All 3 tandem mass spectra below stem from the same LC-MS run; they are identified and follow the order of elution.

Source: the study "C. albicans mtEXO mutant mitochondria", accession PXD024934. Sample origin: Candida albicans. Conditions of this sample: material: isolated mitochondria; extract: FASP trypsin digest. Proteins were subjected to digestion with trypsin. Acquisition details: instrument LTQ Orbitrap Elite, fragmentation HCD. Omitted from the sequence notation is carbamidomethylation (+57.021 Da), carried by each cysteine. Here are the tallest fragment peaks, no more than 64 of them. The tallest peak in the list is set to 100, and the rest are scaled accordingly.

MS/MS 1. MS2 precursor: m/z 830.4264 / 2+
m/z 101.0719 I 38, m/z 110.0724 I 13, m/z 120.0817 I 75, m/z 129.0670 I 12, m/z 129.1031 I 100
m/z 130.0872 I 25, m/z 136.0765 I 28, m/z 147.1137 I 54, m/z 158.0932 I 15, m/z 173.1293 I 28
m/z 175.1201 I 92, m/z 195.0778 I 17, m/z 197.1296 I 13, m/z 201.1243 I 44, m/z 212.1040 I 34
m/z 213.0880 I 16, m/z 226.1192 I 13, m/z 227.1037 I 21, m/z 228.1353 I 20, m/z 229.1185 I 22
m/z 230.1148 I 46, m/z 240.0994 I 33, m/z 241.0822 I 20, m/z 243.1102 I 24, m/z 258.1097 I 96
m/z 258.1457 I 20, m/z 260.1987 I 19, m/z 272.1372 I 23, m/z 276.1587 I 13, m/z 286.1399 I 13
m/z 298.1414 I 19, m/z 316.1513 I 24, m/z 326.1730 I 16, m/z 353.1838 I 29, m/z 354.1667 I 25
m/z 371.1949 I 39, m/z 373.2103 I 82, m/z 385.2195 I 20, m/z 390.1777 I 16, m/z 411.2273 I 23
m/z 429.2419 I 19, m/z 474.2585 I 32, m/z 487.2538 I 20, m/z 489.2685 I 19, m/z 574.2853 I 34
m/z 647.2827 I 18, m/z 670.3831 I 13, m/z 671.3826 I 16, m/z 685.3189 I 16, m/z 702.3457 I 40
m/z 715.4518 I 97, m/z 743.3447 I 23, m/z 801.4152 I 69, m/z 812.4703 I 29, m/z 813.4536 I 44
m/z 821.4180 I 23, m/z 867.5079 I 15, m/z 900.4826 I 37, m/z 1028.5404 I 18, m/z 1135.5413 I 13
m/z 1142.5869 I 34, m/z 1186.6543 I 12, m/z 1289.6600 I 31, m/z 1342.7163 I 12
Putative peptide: QEIFNQVVQSNPEK
Assignment confidence: high
Next best: none found
Formula: C72H114N20O25 | Monoisotopic mass: 1658.8264 Da | Precursor mass error: +7.1 ppm | Bonds covered: 12 of 13 | Order not shown by the fragments: Q1-E2
Fragment matches:
m/z 101.0719 I 38 (a1), m/z 110.0724 I 13 (n/a), m/z 120.0817 I 75 (imm(F)), m/z 129.0670 I 12 (n/a), m/z 129.1031 I 100 (y1-H2O)
m/z 130.0872 I 25 (y1-NH3), m/z 136.0765 I 28 (n/a), m/z 147.1137 I 54 (y1), m/z 158.0932 I 15 (n/a), m/z 173.1293 I 28 (n/a)
m/z 175.1201 I 92 (n/a), m/z 195.0778 I 17 (n/a), m/z 197.1296 I 13 (n/a), m/z 201.1243 I 44 (n/a), m/z 212.1040 I 34 (int(NP))
m/z 213.0880 I 16 (n/a), m/z 226.1192 I 13 (n/a), m/z 227.1037 I 21 (int(PE)), m/z 228.1353 I 20 (int(QV)), m/z 229.1185 I 22 (n/a)
m/z 230.1148 I 46 (a2), m/z 240.0994 I 33 (b2-H2O), m/z 241.0822 I 20 (b2-NH3), m/z 243.1102 I 24 (int(NQ)), m/z 258.1097 I 96 (b2)
m/z 258.1457 I 20 (y2-H2O), m/z 260.1987 I 19 (n/a), m/z 272.1372 I 23 (n/a), m/z 276.1587 I 13 (y2), m/z 286.1399 I 13 (n/a)
m/z 298.1414 I 19 (n/a), m/z 316.1513 I 24 (n/a), m/z 326.1730 I 16 (n/a), m/z 353.1838 I 29 (b3-H2O), m/z 354.1667 I 25 (b3-NH3)
m/z 371.1949 I 39 (b3), m/z 373.2103 I 82 (y3), m/z 385.2195 I 20 (n/a), m/z 390.1777 I 16 (int(FNQ)), m/z 411.2273 I 23 (n/a)
m/z 429.2419 I 19 (n/a), m/z 474.2585 I 32 (n/a), m/z 487.2538 I 20 (y4), m/z 489.2685 I 19 (n/a), m/z 574.2853 I 34 (y5)
m/z 647.2827 I 18 (n/a), m/z 670.3831 I 13 (n/a), m/z 671.3826 I 16 (n/a), m/z 685.3189 I 16 (y6-NH3), m/z 702.3457 I 40 (y6)
m/z 715.4518 I 97 (n/a), m/z 743.3447 I 23 (b6-NH3), m/z 801.4152 I 69 (y7), m/z 812.4703 I 29 (n/a), m/z 813.4536 I 44 (n/a)
m/z 821.4180 I 23 (parent-H2O²⁺), m/z 867.5079 I 15 (n/a), m/z 900.4826 I 37 (y8), m/z 1028.5404 I 18 (y9), m/z 1135.5413 I 13 (n/a)
m/z 1142.5869 I 34 (y10), m/z 1186.6543 I 12 (n/a), m/z 1289.6600 I 31 (y11), m/z 1342.7163 I 12 (n/a)

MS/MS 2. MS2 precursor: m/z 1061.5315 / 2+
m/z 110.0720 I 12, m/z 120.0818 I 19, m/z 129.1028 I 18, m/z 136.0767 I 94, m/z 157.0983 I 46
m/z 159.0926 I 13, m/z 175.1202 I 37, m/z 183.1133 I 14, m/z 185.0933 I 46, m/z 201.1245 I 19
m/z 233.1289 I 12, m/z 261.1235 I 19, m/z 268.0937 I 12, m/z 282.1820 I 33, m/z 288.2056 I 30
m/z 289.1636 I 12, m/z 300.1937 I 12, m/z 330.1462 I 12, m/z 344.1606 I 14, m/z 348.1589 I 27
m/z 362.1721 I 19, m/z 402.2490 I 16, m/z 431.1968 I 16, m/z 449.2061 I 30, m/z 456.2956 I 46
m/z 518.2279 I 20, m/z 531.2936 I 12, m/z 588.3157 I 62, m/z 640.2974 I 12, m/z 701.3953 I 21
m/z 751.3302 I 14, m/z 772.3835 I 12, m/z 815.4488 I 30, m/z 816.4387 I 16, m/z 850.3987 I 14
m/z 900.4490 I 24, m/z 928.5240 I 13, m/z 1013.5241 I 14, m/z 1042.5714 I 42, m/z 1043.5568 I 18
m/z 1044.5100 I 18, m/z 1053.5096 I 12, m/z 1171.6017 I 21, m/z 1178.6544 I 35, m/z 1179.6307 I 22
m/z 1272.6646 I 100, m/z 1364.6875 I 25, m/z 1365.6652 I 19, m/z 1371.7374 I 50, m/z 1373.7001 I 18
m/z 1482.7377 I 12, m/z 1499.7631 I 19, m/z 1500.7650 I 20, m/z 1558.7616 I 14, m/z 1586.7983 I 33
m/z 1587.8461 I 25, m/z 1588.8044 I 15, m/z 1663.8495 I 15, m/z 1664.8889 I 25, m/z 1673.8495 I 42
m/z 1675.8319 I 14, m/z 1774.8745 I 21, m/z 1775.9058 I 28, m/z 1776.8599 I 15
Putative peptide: SPYTSSQVTENLNIGEINR
Assignment confidence: high
Next best: none found
Formula: C89H144N26O34 | Monoisotopic mass: 2121.0338 Da | Precursor mass error: +6.9 ppm | Bonds covered: 16 of 18 | Order not shown by the fragments: S1-P2, S6-Q7
Fragment matches:
m/z 110.0720 I 12 (n/a), m/z 120.0818 I 19 (n/a), m/z 129.1028 I 18 (n/a), m/z 136.0767 I 94 (imm(Y)), m/z 157.0983 I 46 (a2)
m/z 159.0926 I 13 (n/a), m/z 175.1202 I 37 (y1), m/z 183.1133 I 14 (int(VT-H2O)), m/z 185.0933 I 46 (b2), m/z 201.1245 I 19 (int(VT))
m/z 233.1289 I 12 (int(PY-CO)), m/z 261.1235 I 19 (int(PY)), m/z 268.0937 I 12 (n/a), m/z 282.1820 I 33 (n/a), m/z 288.2056 I 30 (n/a)
m/z 289.1636 I 12 (y2), m/z 300.1937 I 12 (n/a), m/z 330.1462 I 12 (b3-H2O), m/z 344.1606 I 14 (int(PYT-H2O)), m/z 348.1589 I 27 (b3)
m/z 362.1721 I 19 (int(PYT)), m/z 402.2490 I 16 (y3), m/z 431.1968 I 16 (b4-H2O), m/z 449.2061 I 30 (b4), m/z 456.2956 I 46 (n/a)
m/z 518.2279 I 20 (b5-H2O), m/z 531.2936 I 12 (y4), m/z 588.3157 I 62 (y5), m/z 640.2974 I 12 (n/a), m/z 701.3953 I 21 (y6)
m/z 751.3302 I 14 (b7), m/z 772.3835 I 12 (n/a), m/z 815.4488 I 30 (y7), m/z 816.4387 I 16 (n/a), m/z 850.3987 I 14 (b8)
m/z 900.4490 I 24 (n/a), m/z 928.5240 I 13 (y8), m/z 1013.5241 I 14 (n/a), m/z 1042.5714 I 42 (y9), m/z 1043.5568 I 18 (n/a)
m/z 1044.5100 I 18 (n/a), m/z 1053.5096 I 12 (n/a), m/z 1171.6017 I 21 (y10), m/z 1178.6544 I 35 (n/a), m/z 1179.6307 I 22 (n/a)
m/z 1272.6646 I 100 (y11), m/z 1364.6875 I 25 (n/a), m/z 1365.6652 I 19 (n/a), m/z 1371.7374 I 50 (y12), m/z 1373.7001 I 18 (n/a)
m/z 1482.7377 I 12 (y13-NH3), m/z 1499.7631 I 19 (n/a), m/z 1500.7650 I 20 (n/a), m/z 1558.7616 I 14 (n/a), m/z 1586.7983 I 33 (y14)
m/z 1587.8461 I 25 (n/a), m/z 1588.8044 I 15 (n/a), m/z 1663.8495 I 15 (n/a), m/z 1664.8889 I 25 (n/a), m/z 1673.8495 I 42 (y15)
m/z 1675.8319 I 14 (n/a), m/z 1774.8745 I 21 (y16), m/z 1775.9058 I 28 (n/a), m/z 1776.8599 I 15 (n/a)

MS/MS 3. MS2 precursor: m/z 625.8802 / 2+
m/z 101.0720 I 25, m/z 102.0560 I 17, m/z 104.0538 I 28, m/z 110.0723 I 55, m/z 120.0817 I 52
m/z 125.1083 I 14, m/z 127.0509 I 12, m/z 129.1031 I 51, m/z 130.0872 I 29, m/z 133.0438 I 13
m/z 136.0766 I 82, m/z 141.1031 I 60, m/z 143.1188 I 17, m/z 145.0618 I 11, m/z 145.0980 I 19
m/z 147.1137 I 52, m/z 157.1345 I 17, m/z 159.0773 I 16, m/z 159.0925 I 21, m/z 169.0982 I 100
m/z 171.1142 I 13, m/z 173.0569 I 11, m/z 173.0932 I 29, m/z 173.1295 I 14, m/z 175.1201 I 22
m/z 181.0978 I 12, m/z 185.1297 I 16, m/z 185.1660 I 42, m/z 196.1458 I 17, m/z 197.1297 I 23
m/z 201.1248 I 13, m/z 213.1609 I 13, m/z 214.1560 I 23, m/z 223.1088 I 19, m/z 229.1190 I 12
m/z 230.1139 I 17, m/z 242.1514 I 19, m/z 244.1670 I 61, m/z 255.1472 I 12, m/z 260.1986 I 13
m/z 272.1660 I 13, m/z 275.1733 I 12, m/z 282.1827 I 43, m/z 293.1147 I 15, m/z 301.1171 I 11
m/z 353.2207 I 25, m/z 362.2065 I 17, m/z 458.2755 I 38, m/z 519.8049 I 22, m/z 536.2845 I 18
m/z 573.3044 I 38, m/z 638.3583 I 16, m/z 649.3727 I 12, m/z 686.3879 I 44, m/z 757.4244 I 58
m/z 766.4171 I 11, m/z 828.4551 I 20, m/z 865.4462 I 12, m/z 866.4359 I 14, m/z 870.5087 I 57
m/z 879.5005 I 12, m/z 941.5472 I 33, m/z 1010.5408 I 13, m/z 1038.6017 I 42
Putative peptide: LVPALAIDVSPR
Assignment confidence: high
Next best: none found
Formula: C57H99N15O16 | Monoisotopic mass: 1249.7394 Da | Precursor mass error: +5.1 ppm | Bonds covered: 8 of 11 | Order not shown by the fragments: L1-V2, V9-P11
Fragment matches:
m/z 101.0720 I 25 (n/a), m/z 102.0560 I 17 (n/a), m/z 104.0538 I 28 (n/a), m/z 110.0723 I 55 (n/a), m/z 120.0817 I 52 (n/a)
m/z 125.1083 I 14 (n/a), m/z 127.0509 I 12 (n/a), m/z 129.1031 I 51 (n/a), m/z 130.0872 I 29 (n/a), m/z 133.0438 I 13 (n/a)
m/z 136.0766 I 82 (n/a), m/z 141.1031 I 60 (n/a), m/z 143.1188 I 17 (n/a), m/z 145.0618 I 11 (n/a), m/z 145.0980 I 19 (n/a)
m/z 147.1137 I 52 (n/a), m/z 157.1345 I 17 (n/a), m/z 159.0773 I 16 (n/a), m/z 159.0925 I 21 (n/a), m/z 169.0982 I 100 (n/a)
m/z 171.1142 I 13 (n/a), m/z 173.0569 I 11 (n/a), m/z 173.0932 I 29 (n/a), m/z 173.1295 I 14 (n/a), m/z 175.1201 I 22 (y1)
m/z 181.0978 I 12 (n/a), m/z 185.1297 I 16 (n/a), m/z 185.1660 I 42 (a2), m/z 196.1458 I 17 (n/a), m/z 197.1297 I 23 (n/a)
m/z 201.1248 I 13 (n/a), m/z 213.1609 I 13 (b2), m/z 214.1560 I 23 (n/a), m/z 223.1088 I 19 (n/a), m/z 229.1190 I 12 (n/a)
m/z 230.1139 I 17 (n/a), m/z 242.1514 I 19 (n/a), m/z 244.1670 I 61 (n/a), m/z 255.1472 I 12 (y2-NH3), m/z 260.1986 I 13 (n/a)
m/z 272.1660 I 13 (n/a), m/z 275.1733 I 12 (n/a), m/z 282.1827 I 43 (int(PAL)), m/z 293.1147 I 15 (n/a), m/z 301.1171 I 11 (n/a)
m/z 353.2207 I 25 (int(PALA)), m/z 362.2065 I 17 (n/a), m/z 458.2755 I 38 (y4), m/z 519.8049 I 22 (y10²⁺), m/z 536.2845 I 18 (n/a)
m/z 573.3044 I 38 (y5), m/z 638.3583 I 16 (n/a), m/z 649.3727 I 12 (n/a), m/z 686.3879 I 44 (y6), m/z 757.4244 I 58 (y7)
m/z 766.4171 I 11 (n/a), m/z 828.4551 I 20 (n/a), m/z 865.4462 I 12 (n/a), m/z 866.4359 I 14 (n/a), m/z 870.5087 I 57 (y8)
m/z 879.5005 I 12 (n/a), m/z 941.5472 I 33 (y9), m/z 1010.5408 I 13 (n/a), m/z 1038.6017 I 42 (y10)